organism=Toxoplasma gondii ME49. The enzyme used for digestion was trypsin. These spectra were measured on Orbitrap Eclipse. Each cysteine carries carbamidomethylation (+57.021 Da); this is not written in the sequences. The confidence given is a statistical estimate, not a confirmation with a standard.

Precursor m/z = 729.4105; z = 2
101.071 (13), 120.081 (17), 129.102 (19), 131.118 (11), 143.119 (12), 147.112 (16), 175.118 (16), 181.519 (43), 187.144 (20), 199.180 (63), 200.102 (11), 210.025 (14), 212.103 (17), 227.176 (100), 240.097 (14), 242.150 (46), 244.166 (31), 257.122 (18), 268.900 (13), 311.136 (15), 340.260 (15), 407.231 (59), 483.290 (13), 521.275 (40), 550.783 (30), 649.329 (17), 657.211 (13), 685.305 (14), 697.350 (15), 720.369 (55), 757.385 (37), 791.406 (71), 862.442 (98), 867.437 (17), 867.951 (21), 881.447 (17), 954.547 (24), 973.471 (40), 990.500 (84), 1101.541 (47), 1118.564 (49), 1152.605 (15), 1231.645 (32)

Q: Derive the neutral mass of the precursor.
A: Neutral mass: 1456.806 Da; formula: (m/z − 1.00728) × 2.

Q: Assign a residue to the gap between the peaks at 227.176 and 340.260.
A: That is a gap of 113.084, so it matches leucine or isoleucine (L/I) (residue mass 113.084).

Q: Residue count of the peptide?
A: 13 residues in total.

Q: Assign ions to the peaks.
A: 101.071: immonium Q | 129.102: y1-H2O | 147.112: y1 | 199.180: a2 | 200.102: internal-QA | 212.103: internal-NP | 227.176: b2 | 242.150: internal-LQ | 257.122: internal-QQ | 340.260: b3 | 407.231: y3 | 483.290: internal-LLQQ | 521.275: y4 | 649.329: y5 | 720.369: y6 | 791.406: y7 | 862.442: y8 | 973.471: y9-NH3 | 990.500: y9 | 1101.541: y10-NH3 | 1118.564: y10 | 1231.645: y11

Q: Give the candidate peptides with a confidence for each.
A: LLLQQAAAQNPYK
Assignment confidence: very high
Close rivals: none close

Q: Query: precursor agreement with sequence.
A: Against the calculated m/z of 729.4092, the error is +1.8 ppm.

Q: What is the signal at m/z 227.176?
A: The peak at m/z 227.176 is the ion b2, which here means the first 2 residues (LL), charge 1+.